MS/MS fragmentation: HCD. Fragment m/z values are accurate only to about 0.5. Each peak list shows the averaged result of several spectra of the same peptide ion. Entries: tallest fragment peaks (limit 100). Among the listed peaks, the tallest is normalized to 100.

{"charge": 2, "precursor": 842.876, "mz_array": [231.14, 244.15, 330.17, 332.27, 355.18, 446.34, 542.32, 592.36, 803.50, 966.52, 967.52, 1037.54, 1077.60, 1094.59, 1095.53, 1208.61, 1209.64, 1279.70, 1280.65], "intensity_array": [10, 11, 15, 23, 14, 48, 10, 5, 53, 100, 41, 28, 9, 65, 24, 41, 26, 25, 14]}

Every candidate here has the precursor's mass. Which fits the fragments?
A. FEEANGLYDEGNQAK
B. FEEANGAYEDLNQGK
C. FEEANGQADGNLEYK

B (FEEANGAYEDLNQGK).

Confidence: secure
Ion assignments: 332.27 y3, 446.34 y4, 542.32 y5-NH3, 803.50 y7, 966.52 y8, 967.52 y8 iso1, 1037.54 y9, 1077.60 y10-NH3, 1094.59 y10, 1095.53 y10 iso1, 1208.61 y11, 1209.64 y11 iso1, 1279.70 y12, 1280.65 y12 iso1